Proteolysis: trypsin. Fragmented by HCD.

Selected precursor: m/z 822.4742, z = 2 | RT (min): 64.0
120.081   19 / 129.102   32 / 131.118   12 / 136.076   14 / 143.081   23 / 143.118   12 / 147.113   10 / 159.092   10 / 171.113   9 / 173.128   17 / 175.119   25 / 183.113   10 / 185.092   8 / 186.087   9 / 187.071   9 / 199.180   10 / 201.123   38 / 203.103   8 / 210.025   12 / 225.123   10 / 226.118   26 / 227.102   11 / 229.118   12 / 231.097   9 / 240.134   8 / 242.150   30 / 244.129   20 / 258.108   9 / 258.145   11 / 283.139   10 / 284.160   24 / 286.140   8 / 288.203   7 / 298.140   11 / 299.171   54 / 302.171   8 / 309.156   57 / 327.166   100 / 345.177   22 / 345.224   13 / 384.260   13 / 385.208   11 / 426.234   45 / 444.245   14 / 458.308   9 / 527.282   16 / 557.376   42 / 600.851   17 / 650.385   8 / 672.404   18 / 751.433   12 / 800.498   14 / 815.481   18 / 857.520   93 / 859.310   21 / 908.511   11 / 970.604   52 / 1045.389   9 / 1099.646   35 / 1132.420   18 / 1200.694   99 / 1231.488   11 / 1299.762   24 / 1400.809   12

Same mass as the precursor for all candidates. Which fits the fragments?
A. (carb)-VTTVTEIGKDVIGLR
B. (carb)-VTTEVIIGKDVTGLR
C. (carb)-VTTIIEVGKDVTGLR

A
Ion matches (b and y): 20 for A, 10 for B and 10 for C.

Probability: 99%
Peak identities: 327.166 b3-18; 1200.694 y11; 857.520 y8; 970.604 y9; 426.234 b4-18; 557.376 y5; 201.123 internal TV; 1099.646 y10; 226.118 b2-18; 175.119 y1; 1299.762 y12; 284.160 internal TTV-18; 143.081 b1; 345.177 b3; 244.129 b2; 672.404 y6; 600.851 y11^2; 173.128 internal TV-28; 527.282 b5-18; 800.498 y7; 444.245 b4; 345.224 y3; 1400.809 y13; 143.118 internal IG-28; 751.433 y14^2; 385.208 internal DVIG; 183.113 internal TV-18; 231.097 internal TE; 458.308 y4; 171.113 internal IG; 185.092 internal TT-18; 203.103 internal TT; 302.171 internal TTV; 650.385 y12^2; 288.203 y2